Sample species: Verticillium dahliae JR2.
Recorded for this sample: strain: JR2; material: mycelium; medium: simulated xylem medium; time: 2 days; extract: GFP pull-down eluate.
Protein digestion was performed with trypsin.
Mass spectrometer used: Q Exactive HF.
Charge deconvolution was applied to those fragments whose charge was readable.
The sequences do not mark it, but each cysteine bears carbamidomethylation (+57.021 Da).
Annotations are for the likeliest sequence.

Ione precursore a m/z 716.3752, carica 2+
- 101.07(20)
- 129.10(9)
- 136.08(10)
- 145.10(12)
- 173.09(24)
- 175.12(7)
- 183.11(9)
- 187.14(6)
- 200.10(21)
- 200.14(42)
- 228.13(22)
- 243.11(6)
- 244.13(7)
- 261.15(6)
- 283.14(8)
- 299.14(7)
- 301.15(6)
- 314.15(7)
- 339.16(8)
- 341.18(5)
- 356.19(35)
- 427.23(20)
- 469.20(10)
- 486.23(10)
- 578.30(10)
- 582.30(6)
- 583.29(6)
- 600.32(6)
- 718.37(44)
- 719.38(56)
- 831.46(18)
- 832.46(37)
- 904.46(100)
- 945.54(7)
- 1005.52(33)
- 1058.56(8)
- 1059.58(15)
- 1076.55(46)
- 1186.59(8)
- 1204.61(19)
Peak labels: y1 +R (175.12); y5 (578.30); y8 +PTQ (904.46); y9 +T (1005.52); y10 +A (1076.55); y11 +Q (1204.61); b2 +NL (228.13); b3 +Q (356.19); b4 +A (427.23); y11-H2O (1186.59); b3-NH3 (339.16); a2 (200.14); int. AT-CO (145.10); int. AT (173.09); int. QA (200.10); int. QAT-H2O (283.14); int. QAT (301.15); imm. Q (101.07)
Top candidate: NLQATPTQGAQFR
Confidence: good
Calculated mass: 1430.7266 Da
Mass error: +6.4 ppm
Explained intensity: 60%
Cleavages seen: 6 of 12
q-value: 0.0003
Source protein: Coatomer subunit delta (BJF96_g4551, A0A2J8EXR8)
Location: 322-334
Neutral mass: 1430.736 Da
Specificity: one end was not made by the enzyme